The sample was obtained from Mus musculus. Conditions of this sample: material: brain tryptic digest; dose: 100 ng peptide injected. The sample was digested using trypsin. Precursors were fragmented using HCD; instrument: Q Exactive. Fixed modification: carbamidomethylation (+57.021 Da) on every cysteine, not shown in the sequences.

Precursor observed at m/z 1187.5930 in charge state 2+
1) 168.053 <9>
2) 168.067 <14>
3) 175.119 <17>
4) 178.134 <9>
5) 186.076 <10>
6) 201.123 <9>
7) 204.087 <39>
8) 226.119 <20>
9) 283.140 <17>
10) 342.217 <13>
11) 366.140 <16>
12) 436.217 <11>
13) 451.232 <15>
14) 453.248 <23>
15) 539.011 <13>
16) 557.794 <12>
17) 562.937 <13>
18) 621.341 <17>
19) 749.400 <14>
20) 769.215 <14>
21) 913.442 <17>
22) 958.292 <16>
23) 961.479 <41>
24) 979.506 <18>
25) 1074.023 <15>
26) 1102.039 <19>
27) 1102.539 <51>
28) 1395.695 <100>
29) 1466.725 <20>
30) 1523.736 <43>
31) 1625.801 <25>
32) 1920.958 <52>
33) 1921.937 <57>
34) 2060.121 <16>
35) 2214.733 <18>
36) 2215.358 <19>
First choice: unknown
Observed mass: 2373.171 Da